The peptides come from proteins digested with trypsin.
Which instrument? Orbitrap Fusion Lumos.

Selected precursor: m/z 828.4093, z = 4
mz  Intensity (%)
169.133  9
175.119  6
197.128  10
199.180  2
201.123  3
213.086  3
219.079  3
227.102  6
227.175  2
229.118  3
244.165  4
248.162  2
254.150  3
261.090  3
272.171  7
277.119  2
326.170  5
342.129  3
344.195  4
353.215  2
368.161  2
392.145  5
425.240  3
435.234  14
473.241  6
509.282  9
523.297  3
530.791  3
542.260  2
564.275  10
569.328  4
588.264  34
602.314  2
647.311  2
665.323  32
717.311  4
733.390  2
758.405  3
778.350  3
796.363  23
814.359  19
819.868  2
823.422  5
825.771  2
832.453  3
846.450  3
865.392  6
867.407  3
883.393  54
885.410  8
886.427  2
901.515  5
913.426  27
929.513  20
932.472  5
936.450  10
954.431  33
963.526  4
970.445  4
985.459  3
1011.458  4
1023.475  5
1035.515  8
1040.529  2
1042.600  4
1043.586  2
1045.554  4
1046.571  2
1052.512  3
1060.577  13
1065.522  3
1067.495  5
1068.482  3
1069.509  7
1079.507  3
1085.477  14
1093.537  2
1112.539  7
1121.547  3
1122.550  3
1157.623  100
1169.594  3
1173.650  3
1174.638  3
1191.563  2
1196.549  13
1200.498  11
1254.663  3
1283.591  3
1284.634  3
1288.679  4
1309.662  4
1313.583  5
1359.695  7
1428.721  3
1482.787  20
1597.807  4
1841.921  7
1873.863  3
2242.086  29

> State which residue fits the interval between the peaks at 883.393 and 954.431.
The gap comes to 71.038. The residue that fits is alanine (A), residue mass 71.037.

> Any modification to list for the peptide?
None.

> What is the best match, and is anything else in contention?
* GVPVFEDPEVPPPRPTSPVLDMASMTEYPR (very high, 99%)

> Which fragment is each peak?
{"y1": 175.119, "b3": 254.150, "y2": 272.171, "internal PEV": 326.170, "internal EDP": 342.129, "internal PVF": 344.195, "b4": 353.215, "internal FED": 392.145, "internal PVLD": 425.240, "y3": 435.234, "internal PVFE": 473.241, "y4": 564.275, "internal PVFED": 588.264, "y5-H2O": 647.311, "y5": 665.323, "y6-H2O": 778.350, "y6": 796.363, "y7-H2O": 865.392, "y7": 883.393, "y8": 954.431, "b9": 970.445, "b10": 1069.509, "y9": 1085.477, "y20-H2O²⁺": 1112.539, "y20²⁺": 1121.547, "y10": 1200.498, "y11": 1313.583, "y20": 2242.086}

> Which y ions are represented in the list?
y1, y2, y3, y4, y5, y6, y7, y8, y9, y10, y11 and y20.

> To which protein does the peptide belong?
Uncharacterized protein (g.37811, A0A1B6FG72, Cuerna arida), residues 257 to 286; it is shared, with other genes numbering 1.

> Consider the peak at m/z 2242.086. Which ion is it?
The signal at m/z 2242.086 corresponds to y20, namely the last 20 residues (PPPRPTSPVLDMASMTEYPR), charge 1+.

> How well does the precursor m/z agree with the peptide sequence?
The calculated m/z is 828.4085, so the error is +0.9 ppm.